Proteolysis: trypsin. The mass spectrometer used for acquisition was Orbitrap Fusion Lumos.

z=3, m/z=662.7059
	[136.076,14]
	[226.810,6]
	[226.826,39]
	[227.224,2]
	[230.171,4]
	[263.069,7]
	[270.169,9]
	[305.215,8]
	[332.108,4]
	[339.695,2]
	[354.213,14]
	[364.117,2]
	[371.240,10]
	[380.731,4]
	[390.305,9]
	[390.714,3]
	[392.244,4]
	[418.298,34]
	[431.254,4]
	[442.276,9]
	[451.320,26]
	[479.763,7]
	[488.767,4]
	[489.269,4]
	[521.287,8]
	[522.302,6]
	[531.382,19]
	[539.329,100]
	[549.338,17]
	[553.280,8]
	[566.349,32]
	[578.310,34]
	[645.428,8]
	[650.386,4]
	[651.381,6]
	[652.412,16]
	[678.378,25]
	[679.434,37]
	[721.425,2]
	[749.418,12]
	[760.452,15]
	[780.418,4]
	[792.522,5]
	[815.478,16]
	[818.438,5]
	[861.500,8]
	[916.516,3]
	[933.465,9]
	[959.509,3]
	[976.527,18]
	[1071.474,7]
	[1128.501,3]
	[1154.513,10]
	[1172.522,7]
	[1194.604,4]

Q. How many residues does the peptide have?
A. Peptide length = 12 residues.

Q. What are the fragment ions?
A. {"451.320": "y1 +K(tmtpro)", "566.349": "y2 +D", "679.434": "y3 +I", "792.522": "y4 +I", "418.298": "b1 +(tmtpro)-L", "531.382": "b2 +L", "645.428": "b3 +N", "760.452": "b4 +D", "861.500": "b5 +T", "976.527": "b6 +D", "1194.604": "b8 +M(ox)A", "959.509": "b6-17", "390.305": "a1", "332.108": "DTD internal", "364.117": "TDM(ox) internal", "305.215": "whole tag"}

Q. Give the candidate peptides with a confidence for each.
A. (tmtpro)-LLNDTDM(ox)AIIDK(tmtpro)
Est. probability: 99%

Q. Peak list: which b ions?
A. b1, b2, b3, b4, b5, b6 and b8.

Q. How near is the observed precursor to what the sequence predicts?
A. Theoretical m/z = 662.7073, thus error = -2.1 ppm.

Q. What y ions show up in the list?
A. y1, y2, y3 and y4.